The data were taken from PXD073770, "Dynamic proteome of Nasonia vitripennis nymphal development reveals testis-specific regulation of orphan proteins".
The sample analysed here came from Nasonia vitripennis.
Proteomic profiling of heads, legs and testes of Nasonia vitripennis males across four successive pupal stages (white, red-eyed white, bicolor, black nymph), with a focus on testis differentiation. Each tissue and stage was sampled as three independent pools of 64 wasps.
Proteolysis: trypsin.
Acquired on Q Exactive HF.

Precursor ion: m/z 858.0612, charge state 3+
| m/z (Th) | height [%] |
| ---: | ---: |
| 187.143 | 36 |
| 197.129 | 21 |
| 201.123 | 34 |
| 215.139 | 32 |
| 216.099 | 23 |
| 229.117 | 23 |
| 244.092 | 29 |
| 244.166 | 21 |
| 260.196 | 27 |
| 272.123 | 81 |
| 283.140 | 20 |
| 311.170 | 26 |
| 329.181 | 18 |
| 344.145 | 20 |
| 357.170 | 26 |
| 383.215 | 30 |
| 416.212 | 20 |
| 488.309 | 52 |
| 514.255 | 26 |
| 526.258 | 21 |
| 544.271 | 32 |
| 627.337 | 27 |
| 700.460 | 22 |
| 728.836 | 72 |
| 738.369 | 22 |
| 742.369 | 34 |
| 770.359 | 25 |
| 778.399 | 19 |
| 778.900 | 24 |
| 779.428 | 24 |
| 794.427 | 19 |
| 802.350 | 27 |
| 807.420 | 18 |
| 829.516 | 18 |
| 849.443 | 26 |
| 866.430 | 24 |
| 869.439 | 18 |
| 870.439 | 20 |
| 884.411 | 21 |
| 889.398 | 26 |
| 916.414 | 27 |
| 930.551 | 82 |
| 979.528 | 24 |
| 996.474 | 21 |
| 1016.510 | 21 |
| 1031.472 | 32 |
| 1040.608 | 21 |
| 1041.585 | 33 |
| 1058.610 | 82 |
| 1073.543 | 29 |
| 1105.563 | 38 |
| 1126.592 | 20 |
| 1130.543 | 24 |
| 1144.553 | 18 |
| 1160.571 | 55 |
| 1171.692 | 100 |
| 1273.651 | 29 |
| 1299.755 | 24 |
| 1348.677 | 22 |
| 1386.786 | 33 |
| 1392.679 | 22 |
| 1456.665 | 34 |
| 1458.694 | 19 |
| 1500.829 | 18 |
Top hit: GVDLDQLLDM(ox)PNDQLM(ox)DLMHAR (90%)
Bonds covered: 10 of 21
From protein: 40S ribosomal protein S15 (100113507, A0A7M7LL64)
Labelled peaks:
* 383.215 = y3
* 514.255 = y4
* 627.337 = y5
* 742.369 = y6
* 889.398 = y7
* 1130.543 = y9
* 1456.665 = y12
* 728.836 = y12^2+
* 802.350 = y13^2+
* 916.414 = y15^2+
* 272.123 = b3
* 770.359 = y13-CH4SO^2+
* 884.411 = y15-CH4SO^2+
* 344.145 = internal DLD